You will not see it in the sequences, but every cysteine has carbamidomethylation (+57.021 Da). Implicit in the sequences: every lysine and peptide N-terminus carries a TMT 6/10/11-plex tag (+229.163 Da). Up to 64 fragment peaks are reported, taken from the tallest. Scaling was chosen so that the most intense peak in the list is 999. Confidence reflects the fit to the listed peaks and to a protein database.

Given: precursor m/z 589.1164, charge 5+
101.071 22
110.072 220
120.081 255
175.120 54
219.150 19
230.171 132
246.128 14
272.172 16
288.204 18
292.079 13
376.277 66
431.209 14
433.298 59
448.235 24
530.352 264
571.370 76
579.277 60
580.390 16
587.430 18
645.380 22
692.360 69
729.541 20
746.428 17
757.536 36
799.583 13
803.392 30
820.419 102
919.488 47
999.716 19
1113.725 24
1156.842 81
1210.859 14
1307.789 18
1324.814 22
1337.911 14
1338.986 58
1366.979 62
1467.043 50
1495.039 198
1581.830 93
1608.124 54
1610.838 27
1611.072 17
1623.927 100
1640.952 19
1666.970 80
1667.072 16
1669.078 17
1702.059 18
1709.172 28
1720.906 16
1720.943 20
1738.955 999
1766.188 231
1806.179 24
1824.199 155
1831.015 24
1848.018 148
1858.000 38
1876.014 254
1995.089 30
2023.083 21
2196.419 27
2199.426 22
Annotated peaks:
- b12, 1738.955
- immonium F, 120.081
- b13, 1876.014
- immonium H, 110.072
- a13, 1848.018
- tag ion, 230.171
- y6, 820.419
- b11, 1623.927
- y5, 692.360
- y4, 579.277
- y1, 175.120
- y7, 919.488
- b13-H2O, 1858.000
- b3, 757.536
- y6-NH3, 803.392
- a14, 1995.089
- y3, 448.235
- b8, 1324.814
- immonium Q, 101.071
- b14, 2023.083
- b12-H2O, 1720.943
- a3, 729.541
- y2, 288.204
- b8-NH3, 1307.789
- y3-NH3, 431.209
- internal-MC, 292.079
Matches:
* GKLPGQERPSDDHFVQIMCIR (confidence 99%)
PTMs: only the fixed ones; Precursor error: -0.4 ppm; Matched intensity: 58%; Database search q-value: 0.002

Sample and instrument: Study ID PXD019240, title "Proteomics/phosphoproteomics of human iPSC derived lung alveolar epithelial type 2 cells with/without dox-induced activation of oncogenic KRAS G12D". organism=Homo sapiens. Recorded for this sample: strain: iPSC line with NKX2-1 GFP and SFTPC tdTomato reporters; material: iPSC-derived alveolar epithelial type 2 cells; genotype: doxycycline-inducible KRAS G12D in AAVS1; extract: whole proteome; tmt mix: doxycycline vs vehicle. The protein sample was treated with trypsin for digestion. Instrument: Q Exactive HF-X. Fragments with a clear isotope pattern were recalculated as singly charged ions.